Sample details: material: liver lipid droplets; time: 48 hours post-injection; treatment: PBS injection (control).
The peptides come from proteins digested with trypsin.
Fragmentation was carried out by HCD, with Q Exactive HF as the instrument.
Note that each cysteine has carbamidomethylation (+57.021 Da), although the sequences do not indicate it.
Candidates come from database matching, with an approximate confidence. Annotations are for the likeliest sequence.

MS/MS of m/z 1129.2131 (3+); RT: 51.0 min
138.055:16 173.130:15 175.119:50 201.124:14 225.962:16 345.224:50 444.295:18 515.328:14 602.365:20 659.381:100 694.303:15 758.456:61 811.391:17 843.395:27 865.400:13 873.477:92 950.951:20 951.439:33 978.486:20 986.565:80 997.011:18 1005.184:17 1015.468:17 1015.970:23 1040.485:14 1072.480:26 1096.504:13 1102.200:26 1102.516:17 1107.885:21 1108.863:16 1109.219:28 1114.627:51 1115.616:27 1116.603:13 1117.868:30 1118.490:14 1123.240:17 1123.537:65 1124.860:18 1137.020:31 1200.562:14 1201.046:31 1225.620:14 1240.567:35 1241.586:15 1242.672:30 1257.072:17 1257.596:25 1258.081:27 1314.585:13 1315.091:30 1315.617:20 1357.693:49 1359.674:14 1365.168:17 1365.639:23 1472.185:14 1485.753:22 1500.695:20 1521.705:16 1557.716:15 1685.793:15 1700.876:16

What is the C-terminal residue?
Arginine [R].

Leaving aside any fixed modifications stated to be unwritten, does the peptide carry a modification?
Yes, specifically oxidation on M11.

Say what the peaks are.
175.119 y1 +R; 345.224 y3 +AV; 444.295 y4 +V; 515.328 y5 +A; 602.365 y6 +S; 659.381 y7 +G; 758.456 y8 +V; 873.477 y9 +D; 986.565 y10 +L; 1114.627 y11 +Q; 1242.672 y12 +Q; 1357.693 y13 +D; 1485.753 y14 +Q; 1700.876 y16 +SQ; 865.400 b7; 978.486 b8 +L; 1240.567 b10 +FD; 694.303 b11^2+ +M[Oxidation]; 1500.695 b12 +L; 1557.716 b13 +G; 1685.793 b14 +Q; 843.395 b14^2+; 950.951 b16^2+ +SQ; 1072.480 b18^2+ +QD; 1257.072 b21^2+ +QQL; 1314.585 b22^2+ +D; 1107.885 precursor-CH4SO^3+; 1123.537 precursor-NH3^3+; 1315.091 b22^2+ isotope

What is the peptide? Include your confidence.
INEAYHHLFDM[Oxidation]LGQSQQDQQLDVGSAVAVR
Reliability: confident, 99%
Not ruled out: -

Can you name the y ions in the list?
y1, y3, y4, y5, y6, y7, y8, y9, y10, y11, y12, y13, y14 and y16.

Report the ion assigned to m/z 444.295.
That peak, m/z 444.295, is y4: the last 4 residues (VAVR), charge 1+.